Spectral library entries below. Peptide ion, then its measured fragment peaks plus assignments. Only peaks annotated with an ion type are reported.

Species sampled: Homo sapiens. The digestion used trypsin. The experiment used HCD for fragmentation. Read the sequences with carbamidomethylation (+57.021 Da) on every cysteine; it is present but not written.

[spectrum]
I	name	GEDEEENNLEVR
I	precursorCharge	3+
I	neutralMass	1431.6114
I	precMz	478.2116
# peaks
- 102.055 52.7 "E immonium"
- 158.092 6.4 "y1-NH3"
- 159.076 59.3 "a2"
- 175.119 44.1 "y1"
- 187.071 58.7 "b2"
- 274.187 83.5 "y2"
- 302.098 15.9 "b3"
- 374.117 11.7 "internal EDE"
- 385.220 21.9 "y3-H2O"
- 403.230 100.0 "y3"
- 413.128 7.6 "b4-H2O"
- 516.313 38.5 "y4"
- 613.324 6.7 "y5-NH3"
- 630.357 14.2 "y5"
- 727.373 8.0 "y6-NH3"
Est. probability: 99%

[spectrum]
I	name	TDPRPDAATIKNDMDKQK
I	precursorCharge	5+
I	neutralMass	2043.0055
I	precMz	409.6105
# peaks
- 101.072 32.0 "Q immonium"
- 104.054 15.1 "M immonium"
- 129.103 100.0 "y1-H2O"
- 130.087 12.5 "y1-NH3"
- 147.113 14.5 "y1"
- 189.088 59.8 "a2"
- 199.072 9.7 "b2-H2O"
- 217.083 46.7 "b2"
- 257.161 11.0 "y2-H2O"
- 258.146 11.7 "y2-NH3"
- 275.172 11.9 "y2"
- 325.172 14.0 "y5(2+)"
- 369.191 10.9 "internal DPR"
- 403.270 18.7 "y3"
- 466.243 54.7 "internal DPRP"
- 503.753 29.9 "y8(2+)"
- 518.297 25.9 "y4"
- 537.280 61.6 "internal PRPDA"
- 560.298 10.5 "y9(2+)"
- 608.315 32.9 "internal PRPDAA"
- 610.820 25.4 "y10(2+)"
- 649.339 10.5 "y5"
- 764.359 11.5 "y6"
- 878.401 19.3 "y7"
- 1006.500 10.1 "y8"
Est. probability: 99%